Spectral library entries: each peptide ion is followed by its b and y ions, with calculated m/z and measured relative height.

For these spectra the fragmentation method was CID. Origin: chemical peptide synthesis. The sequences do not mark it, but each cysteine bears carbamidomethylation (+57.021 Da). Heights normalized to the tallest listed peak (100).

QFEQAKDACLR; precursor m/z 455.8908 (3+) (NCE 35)
175.119	4	y1
224.620	3	y3++
260.139	7	y4++
276.134	3	b2
288.203	10	y2
317.652	12	y5++
366.687	1	b6++
381.700	42	y6++
405.177	4	b3
417.219	100	y7++
448.234	26	y3
459.719	1	b8++
481.248	46	y8++
519.271	15	y4
533.235	1	b4
545.769	51	y9++
596.277	3	b10++
604.273	1	b5
619.303	5	y10++
634.298	30	y5
732.367	3	b6
762.393	1	y6
833.430	1	y7
847.394	1	b7
918.432	1	b8

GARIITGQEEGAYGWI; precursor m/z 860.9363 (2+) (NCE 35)
285.167	1	b3
318.181	2	y2
375.203	3	y3
398.251	1	b4
399.235	1	b8++
511.335	11	b5
528.278	1	b10++
538.266	8	y4
592.307	1	b12++
609.303	1	y5
612.383	5	b6
666.325	5	y6
669.404	2	b7
673.839	8	b13++
702.349	9	b14++
795.367	100	y7
795.389	100	b15++
797.463	20	b8
924.410	4	y8
926.505	8	b9
1052.468	1	y9
1055.548	13	b10
1109.490	5	y10
1112.569	3	b11
1183.607	19	b12
1210.537	11	y11
1323.622	1	y12
1346.670	16	b13
1403.691	7	b14
1436.706	1	y13

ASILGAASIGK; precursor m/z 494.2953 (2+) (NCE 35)
147.113	1	y1
159.076	1	b2
204.134	5	y2
238.147	1	y5++
272.160	17	b3
317.218	4	y3
358.719	3	y8++
385.245	39	b4
404.250	14	y4
415.261	15	y9++
442.266	5	b5
458.777	1	y10++
475.287	11	y5
513.303	4	b6
546.325	12	y6
584.340	7	b7
603.346	100	y7
671.372	2	b8
716.430	36	y8
784.456	3	b9
829.514	7	y9
841.478	2	b10
916.546	1	y10

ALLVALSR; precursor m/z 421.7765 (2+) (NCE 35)
175.119	5	y1
185.128	38	b2
262.151	19	y2
273.174	1	y5++
298.213	42	b3
329.716	32	y6++
375.235	31	y3
386.258	2	y7++
397.281	50	b4
446.272	78	y4
468.318	26	b5
545.341	68	y5
581.402	18	b6
658.425	100	y6
668.434	8	b7
771.509	1	y7

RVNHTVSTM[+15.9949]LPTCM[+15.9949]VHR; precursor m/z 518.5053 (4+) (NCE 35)
156.593	2	y2++
175.119	11	y1
203.447	1	b5+++
206.127	1	y3++
236.470	1	b6+++
240.109	9	y5+++
254.143	11	b4++
256.177	1	b2
265.480	1	b7+++
279.644	2	y4++
299.163	1	b8+++
304.667	43	b5++
306.142	2	y7+++
312.178	16	y2
348.175	2	b9+++
354.201	15	b6++
359.660	9	y5++
370.220	10	b3
397.717	9	b7++
410.184	3	y6++
411.246	11	y3
418.220	13	b11+++
426.531	17	y10+++
448.241	6	b8++
451.903	14	b12+++
455.542	4	y11+++
458.710	41	y7++
488.565	9	y12+++
505.247	50	b13+++
507.279	38	b4
521.759	6	b9++
522.248	6	y13+++
554.258	2	b14+++
558.282	13	y4
578.301	41	b10++
587.281	2	b15+++
588.770	10	y9++
608.326	8	b5
632.967	23	b16+++
639.294	12	y10++
677.351	10	b12++
682.810	100	y11++
707.395	9	b6
718.312	17	y5
732.344	52	y12++
757.366	4	b13++
782.868	9	y13++
794.427	3	b7
819.360	11	y6
830.884	3	b14++
851.397	1	y14++
880.418	3	b15++
895.474	1	b8
916.413	25	y7
948.948	1	b16++
1029.497	1	y8
1042.510	1	b9
1155.594	2	b10

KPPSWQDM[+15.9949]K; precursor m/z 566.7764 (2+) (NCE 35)
226.155	8	b2
294.148	32	y2
298.663	1	b5++
323.208	1	b3
409.175	2	y3
410.240	1	b4
420.206	1	b7++
454.203	4	y7++
493.724	3	b8++
502.729	100	y8++
537.234	2	y4
596.319	1	b5
723.313	1	y5
724.378	2	b6
810.345	4	y6
839.405	51	b7
907.398	32	y7
986.440	4	b8
1004.451	16	y8